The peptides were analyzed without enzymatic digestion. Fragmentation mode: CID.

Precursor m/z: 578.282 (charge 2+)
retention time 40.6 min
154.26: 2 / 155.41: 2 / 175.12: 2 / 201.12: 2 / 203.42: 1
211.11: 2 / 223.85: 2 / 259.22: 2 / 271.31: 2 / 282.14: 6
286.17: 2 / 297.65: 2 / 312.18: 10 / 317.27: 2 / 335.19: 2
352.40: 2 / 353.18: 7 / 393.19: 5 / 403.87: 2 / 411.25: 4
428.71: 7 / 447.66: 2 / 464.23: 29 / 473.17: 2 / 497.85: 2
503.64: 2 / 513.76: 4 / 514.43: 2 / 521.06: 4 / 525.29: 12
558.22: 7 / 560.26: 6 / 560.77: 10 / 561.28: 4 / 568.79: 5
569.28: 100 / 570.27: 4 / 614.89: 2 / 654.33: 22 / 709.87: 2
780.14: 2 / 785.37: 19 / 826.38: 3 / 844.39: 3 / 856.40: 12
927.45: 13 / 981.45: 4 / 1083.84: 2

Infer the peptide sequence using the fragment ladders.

A neutral mass of 1154.549 Da follows from the precursor at m/z 578.282 with charge 2+.

Reading the y ions from the C-terminus, with water plus a proton (19.018) as the start:
y2 312.18: +293.16 = a gap that could be H + R
y3 411.25: +99.07 = V
y4 525.29: +114.04 = N
y5 654.33: +129.04 = E
y6 785.37: +131.04 = M
y7 856.40: +71.03 = A
y8 927.45: +71.05 = A
From the final y ion to the full peptide (MH+): 228.11 = a gap that could be D + L/I, or E + V, or M + P

The b ladder begins at 1.007 (a proton) and is read from the N-terminus:
b? 844.39: +843.38 = a stretch that the mass alone does not identify
b? 981.45: +137.06 = H
Beyond the last b ion, up to the whole peptide (MH+, less water): 156.10 = R

That gives <228.11>AAMENVHR; these steps do not settle the rest.

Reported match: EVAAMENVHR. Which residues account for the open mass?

228.11 Da is EV, whose residues add up to 228.111.
The whole peptide comes to 1154.550 Da, against 1154.549 measured.

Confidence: very high, 99%
Fragment annotation: 312.18: y(2), 411.25: y(3), 525.29: y(4), 654.33: y(5), 785.37: y(6), 393.19: y(6) 2+, 856.40: y(7), 428.71: y(7) 2+, 927.45: y(8), 464.23: y(8) 2+, 513.76: y(9) 2+, 844.39: b(8), 981.45: b(9), 211.11: b(2)-H2O, 282.14: b(3)-H2O, 353.18: b(4)-H2O, 826.38: b(8)-H2O, 201.12: a(2), 569.28: precursor-H2O 2+